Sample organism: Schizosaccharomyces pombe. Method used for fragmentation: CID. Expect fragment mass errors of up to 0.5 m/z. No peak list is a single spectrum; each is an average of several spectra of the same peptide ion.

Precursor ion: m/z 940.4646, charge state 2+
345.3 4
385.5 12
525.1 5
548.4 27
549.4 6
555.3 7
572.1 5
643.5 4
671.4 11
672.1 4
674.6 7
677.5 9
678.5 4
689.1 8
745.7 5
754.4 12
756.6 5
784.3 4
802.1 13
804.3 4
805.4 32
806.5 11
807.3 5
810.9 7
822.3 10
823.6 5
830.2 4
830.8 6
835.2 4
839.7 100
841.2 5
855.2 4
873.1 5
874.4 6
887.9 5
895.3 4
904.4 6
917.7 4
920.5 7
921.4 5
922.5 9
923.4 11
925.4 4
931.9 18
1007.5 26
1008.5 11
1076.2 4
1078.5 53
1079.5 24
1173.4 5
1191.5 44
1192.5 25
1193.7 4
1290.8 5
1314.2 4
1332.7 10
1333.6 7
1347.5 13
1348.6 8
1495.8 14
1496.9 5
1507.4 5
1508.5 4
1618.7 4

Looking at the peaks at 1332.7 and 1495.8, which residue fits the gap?
A gap of 163.1 fits tyrosine (Y), residue mass 163.1.

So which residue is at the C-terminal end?
Arginine (R)

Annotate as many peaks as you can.
345.3 is a4; 385.5 is y3; 548.4 is y4; 549.4 is y4 13C; 572.1 is b6-H2O; 671.4 is b7-H2O; 674.6 is y12++; 677.5 is y5; 678.5 is y5 13C; 689.1 is b7; 754.4 is y13++; 784.3 is b8-H2O; 802.1 is y14-H2O++ or b8; 805.4 is y6; 806.5 is y6 13C; 810.9 is y14++; 839.7 is y15++; 920.5 is y7; 921.4 is y7 13C; 1007.5 is y8; 1008.5 is y8 13C; 1078.5 is y9; 1079.5 is y9 13C; 1191.5 is y10; 1192.5 is y10 13C; 1290.8 is y11; 1332.7 is b13; 1333.6 is b13 13C; 1347.5 is y12; 1348.6 is y12 13C; 1495.8 is b14; 1496.9 is b14 13C

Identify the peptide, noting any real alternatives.
SDGLC(cam)GVIASDKEYPLR (very high)

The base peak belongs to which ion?
m/z: 839.7 | Ion: y15++ | Description: the last 15 residues (GLCGVIASDKEYPLR), charge 2+

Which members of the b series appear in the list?
b7, b13 and b14.